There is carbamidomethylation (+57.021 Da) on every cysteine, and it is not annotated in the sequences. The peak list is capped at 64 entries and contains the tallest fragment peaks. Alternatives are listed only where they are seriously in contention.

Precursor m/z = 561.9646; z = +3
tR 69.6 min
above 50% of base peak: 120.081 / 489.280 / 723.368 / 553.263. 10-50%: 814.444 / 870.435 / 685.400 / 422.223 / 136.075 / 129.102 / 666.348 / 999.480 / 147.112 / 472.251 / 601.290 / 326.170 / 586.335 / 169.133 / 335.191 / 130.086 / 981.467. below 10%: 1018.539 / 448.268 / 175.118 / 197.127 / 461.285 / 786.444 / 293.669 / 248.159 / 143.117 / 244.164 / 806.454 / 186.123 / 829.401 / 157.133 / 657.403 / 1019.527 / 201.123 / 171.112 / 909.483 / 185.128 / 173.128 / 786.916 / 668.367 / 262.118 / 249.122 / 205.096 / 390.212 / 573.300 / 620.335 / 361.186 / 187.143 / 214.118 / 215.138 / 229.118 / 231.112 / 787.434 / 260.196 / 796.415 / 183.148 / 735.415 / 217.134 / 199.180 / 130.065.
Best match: KFNVPVEFGLMSSTK
Estimated probability: 99%
Modifications: none
Mass error: +1.1 ppm
Matched intensity: 82%
Bond coverage: 12 of 14
Observed mass: 1682.872 Da
Order taken from the database: K1-N3
Assignments: y1 (147.11); y2 (248.16); y3 (335.19); y4 (422.22); y5 (553.26); y6 (666.35); y7 (723.37); y8 (870.44); y9 (999.48); b3 (390.21); b4 (489.28); b5 (586.34); b5++ (293.67); b6 (685.40); b7 (814.44); b9 (1018.54); y1-H2O (129.10); y1-NH3 (130.09); y9-H2O (981.47); b4-NH3 (472.25); b6-NH3 (668.37); a4 (461.29); a6 (657.40); a7 (786.44); int(GL-CO) (143.12); int(VP-CO) (169.13); int(GL) (171.11); int(NV-CO) (186.12); int(VP) (197.13); int(VE-CO) (201.12); int(FG) (205.10); int(NV) (214.12); int(VE) (229.12); int(FN) (262.12); int(PVE) (326.17); int(FNV) (361.19); Imm-F (120.08)

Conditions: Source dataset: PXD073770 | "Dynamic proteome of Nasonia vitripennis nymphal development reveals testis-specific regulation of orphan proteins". Derived from Nasonia vitripennis. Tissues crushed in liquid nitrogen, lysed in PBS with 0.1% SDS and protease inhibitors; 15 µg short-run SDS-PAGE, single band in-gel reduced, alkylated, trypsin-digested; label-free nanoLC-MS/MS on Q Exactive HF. Proteins were proteolysed with trypsin. Source instrument: Q Exactive HF.